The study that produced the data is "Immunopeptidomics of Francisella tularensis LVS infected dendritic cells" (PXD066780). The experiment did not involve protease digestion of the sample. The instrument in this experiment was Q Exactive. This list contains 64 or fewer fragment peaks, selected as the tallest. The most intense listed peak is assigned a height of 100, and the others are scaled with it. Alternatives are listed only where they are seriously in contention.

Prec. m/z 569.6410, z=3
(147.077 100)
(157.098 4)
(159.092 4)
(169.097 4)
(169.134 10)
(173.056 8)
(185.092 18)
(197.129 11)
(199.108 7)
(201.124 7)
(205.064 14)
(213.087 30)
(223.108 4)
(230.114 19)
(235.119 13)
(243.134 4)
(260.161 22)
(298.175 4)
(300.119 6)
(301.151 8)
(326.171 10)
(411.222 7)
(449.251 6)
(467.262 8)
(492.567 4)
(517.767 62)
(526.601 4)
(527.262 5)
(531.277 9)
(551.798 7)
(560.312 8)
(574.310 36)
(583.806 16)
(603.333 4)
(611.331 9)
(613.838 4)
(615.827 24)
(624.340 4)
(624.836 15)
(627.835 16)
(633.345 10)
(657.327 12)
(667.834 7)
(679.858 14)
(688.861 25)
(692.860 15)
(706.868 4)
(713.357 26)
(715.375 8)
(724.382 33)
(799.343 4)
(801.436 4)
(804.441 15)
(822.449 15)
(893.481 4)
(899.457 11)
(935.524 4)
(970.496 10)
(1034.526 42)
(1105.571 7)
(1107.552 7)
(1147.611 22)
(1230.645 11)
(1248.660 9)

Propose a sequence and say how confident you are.
LKRSYSSPDITQALQ (near certain)

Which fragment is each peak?
- y1, 147.08
- internal-SP-CO, 157.10
- internal-SP, 185.09
- internal-PD, 213.09
- internal-TQ, 230.11
- y2-NH3, 243.13
- y2, 260.16
- internal-SPD, 300.12
- internal-TQA, 301.15
- internal-PDI, 326.17
- b9++, 517.77
- b10++, 574.31
- b11-H2O++, 615.83
- b11++, 624.84
- b12-H2O++, 679.86
- b12++, 688.86
- b13-H2O++, 715.38
- b13++, 724.38
- b7-H2O, 804.44
- b7, 822.45
- b9, 1034.53
- b10, 1147.61
- b11-H2O, 1230.65
- b11, 1248.66